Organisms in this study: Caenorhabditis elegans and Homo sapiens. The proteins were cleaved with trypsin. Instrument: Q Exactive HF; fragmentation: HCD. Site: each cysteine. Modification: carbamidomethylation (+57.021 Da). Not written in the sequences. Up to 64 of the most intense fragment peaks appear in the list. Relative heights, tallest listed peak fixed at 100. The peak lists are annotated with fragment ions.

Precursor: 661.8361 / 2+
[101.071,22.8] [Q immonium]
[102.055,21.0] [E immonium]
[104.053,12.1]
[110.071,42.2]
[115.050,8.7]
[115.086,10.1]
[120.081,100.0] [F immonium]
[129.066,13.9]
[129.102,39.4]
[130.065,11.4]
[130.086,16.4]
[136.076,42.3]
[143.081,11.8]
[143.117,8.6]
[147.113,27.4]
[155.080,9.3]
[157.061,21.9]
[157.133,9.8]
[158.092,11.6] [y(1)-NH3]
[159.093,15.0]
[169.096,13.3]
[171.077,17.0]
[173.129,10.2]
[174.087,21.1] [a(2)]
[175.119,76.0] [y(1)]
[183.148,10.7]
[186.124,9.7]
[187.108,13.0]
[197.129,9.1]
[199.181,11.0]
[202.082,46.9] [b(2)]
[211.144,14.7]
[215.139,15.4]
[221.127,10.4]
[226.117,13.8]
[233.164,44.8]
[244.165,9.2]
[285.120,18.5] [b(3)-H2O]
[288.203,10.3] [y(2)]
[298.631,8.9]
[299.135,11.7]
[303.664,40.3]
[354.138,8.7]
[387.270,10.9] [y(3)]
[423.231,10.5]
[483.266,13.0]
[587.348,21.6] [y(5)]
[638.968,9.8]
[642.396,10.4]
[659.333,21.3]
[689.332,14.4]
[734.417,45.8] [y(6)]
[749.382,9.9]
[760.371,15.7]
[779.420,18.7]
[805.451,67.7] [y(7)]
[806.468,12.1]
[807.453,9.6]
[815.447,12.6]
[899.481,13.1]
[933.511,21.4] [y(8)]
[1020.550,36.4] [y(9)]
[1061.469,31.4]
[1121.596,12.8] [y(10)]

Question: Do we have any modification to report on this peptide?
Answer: No.

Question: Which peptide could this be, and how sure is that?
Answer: NSTSQAFAEVLR - 0.99

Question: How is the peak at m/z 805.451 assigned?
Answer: For m/z 805.451, the assignment is y(7): the last 7 residues (AFAEVLR), charge 1+.

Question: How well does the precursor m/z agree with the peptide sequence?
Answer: That is an error of -3.8 ppm, since the calculated m/z is 661.8386.

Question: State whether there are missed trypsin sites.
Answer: No, none.

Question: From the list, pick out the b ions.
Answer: b2.